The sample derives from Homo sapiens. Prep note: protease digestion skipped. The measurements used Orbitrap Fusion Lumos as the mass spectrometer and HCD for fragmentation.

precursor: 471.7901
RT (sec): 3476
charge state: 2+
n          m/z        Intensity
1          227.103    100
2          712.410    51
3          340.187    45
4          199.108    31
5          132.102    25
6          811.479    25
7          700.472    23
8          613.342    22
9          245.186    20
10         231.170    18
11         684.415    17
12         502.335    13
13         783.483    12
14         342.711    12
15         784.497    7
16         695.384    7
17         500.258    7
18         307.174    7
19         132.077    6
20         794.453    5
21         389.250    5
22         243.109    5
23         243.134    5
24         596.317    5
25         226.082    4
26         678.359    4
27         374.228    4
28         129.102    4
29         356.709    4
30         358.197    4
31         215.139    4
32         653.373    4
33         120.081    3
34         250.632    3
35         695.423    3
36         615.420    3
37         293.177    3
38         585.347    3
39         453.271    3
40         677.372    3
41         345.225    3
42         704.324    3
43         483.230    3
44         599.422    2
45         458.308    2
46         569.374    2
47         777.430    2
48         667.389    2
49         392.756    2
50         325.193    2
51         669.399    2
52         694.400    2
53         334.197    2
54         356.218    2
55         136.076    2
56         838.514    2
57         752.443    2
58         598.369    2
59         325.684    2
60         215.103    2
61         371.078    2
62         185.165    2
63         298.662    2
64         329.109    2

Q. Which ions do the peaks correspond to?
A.
132.102,y1+ +I
231.170,y2+ +V
599.422,y5+ +RLV
700.472,y6+ +T
243.109,b2+ +NQ
500.258,b4+ +TR
250.632,b4++
613.342,b5+ +L
307.174,b5++
712.410,b6+ +V
356.709,b6++
811.479,b7+ +V
226.082,b2-NH3+
483.230,b4-NH3+
596.317,b5-NH3+
298.662,b5-NH3++
694.400,b6-H2O+
695.384,b6-NH3+
794.453,b7-NH3+
585.347,a5+
684.415,a6+
783.483,a7+

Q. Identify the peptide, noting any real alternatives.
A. {"NQTRLVVI": 0.99}

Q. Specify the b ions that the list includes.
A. b2, b4, b5, b6 and b7.

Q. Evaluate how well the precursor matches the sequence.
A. Expected m/z 471.7902; deviation -0.2 ppm.